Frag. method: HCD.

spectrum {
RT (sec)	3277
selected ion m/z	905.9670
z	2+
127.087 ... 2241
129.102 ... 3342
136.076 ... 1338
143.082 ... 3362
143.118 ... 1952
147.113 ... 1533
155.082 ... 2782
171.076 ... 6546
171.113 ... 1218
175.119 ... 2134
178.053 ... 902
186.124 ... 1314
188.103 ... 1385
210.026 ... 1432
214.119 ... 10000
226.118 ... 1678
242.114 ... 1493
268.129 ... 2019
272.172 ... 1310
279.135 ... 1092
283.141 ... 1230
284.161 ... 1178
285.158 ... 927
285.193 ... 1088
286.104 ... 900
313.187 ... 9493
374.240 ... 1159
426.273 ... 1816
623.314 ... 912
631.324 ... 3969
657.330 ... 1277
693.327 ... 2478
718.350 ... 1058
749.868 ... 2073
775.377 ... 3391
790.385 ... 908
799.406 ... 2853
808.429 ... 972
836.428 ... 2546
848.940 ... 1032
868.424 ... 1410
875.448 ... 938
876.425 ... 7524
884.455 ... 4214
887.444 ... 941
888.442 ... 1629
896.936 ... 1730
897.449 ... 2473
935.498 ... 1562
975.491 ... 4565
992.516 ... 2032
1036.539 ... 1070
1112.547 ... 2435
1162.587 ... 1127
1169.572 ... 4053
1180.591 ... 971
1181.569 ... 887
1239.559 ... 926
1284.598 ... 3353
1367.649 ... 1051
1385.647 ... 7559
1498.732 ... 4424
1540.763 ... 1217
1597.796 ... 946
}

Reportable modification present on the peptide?
Yes, it is modified: carbamylation on the N-terminus and carbamidomethylation on C14.

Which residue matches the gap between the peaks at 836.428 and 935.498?
Gap 99.070: valine (V), residue mass 99.068.

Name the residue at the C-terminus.
Residue: lysine (K).

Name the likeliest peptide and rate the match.
(carb)-AVVITDGHVTGSPC(cam)GGIK (90%)

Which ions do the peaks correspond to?
129.102,y1-H2O
143.118,int GI-CO
147.113,y1
171.113,int GI
186.124,a2
214.119,b2
242.114,int GSP
285.193,a3
313.187,b3
374.240,y4
426.273,b4
631.324,y6
693.327,y14++
718.350,y7
749.868,y15++
775.377,y8
799.406,y16++
808.429,a8
836.428,b8
848.940,y17++
876.425,y9
897.449,parent-NH3++
935.498,b9
975.491,y10
1036.539,b10
1112.547,y11
1162.587,b12-H2O
1169.572,y12
1180.591,b12
1284.598,y13
1367.649,y14-H2O
1385.647,y14
1498.732,y15
1597.796,y16

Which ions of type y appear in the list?
y1, y4, y6, y7, y8, y9, y10, y11, y12, y13, y14, y15, y16 and y17.

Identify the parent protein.
Collagen alpha-2(VI) chain (COL6A2, P12110), residues 157 to 174.